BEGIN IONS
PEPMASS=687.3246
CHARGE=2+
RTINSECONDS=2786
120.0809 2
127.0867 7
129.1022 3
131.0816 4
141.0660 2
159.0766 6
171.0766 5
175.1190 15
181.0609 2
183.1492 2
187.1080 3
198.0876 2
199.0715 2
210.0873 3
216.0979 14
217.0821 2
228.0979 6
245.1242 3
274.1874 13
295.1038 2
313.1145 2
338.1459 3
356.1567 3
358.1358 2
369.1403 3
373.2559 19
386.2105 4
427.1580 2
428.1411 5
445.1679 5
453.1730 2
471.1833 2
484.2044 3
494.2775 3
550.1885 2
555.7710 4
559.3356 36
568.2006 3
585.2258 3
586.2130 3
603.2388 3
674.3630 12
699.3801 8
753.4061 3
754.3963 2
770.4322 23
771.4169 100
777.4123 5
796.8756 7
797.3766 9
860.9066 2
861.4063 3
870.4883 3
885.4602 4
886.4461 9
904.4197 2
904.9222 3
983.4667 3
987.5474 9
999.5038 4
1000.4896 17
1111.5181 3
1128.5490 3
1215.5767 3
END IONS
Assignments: a2 at 131.08, b2-18 at 141.07, b2 at 159.08, y1 at 175.12, int(SQ-18) at 198.09, int(SQ) at 216.10, b3-18 at 228.10, y2 at 274.19, b4-18 at 356.16, int(QND) at 358.14, y3 at 373.26, y6^2+ at 386.21, int(SQND) at 445.17, b5-17 at 471.18, y9-18^2+ at 555.77, y4 at 559.34, b6-18 at 585.23, b6-17 at 586.21, b6 at 603.24, y5 at 674.36, y6-17 at 754.40, y6 at 771.42, y7 at 886.45, y8-17 at 983.47, y8 at 1000.49, y9-17 at 1111.52, y9 at 1128.55, y10 at 1215.58
Ranked matches:
* GTSQNDPN(+0.98)WVVR (very strong)
Calculated monoisotopic mass: 1372.6371 Da
Mass error: -1.8 ppm
Explained intensity: 66%
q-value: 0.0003
Protein match: Thrombospondin-1 (THBS1, P07996)
Taxon: Homo sapiens
Measured neutral mass: 1372.635 Da
Residues whose order the peaks leave open: G1-T2

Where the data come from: Species sampled: Homo sapiens. The sample: material: intervertebral disc; extract: 4M guanidine hydrochloride extract, tryptic peptides; fraction: high pH reversed-phase fraction 2. Peptides were produced with trypsin as the protease. Acquisition: HCD on Orbitrap Fusion Lumos.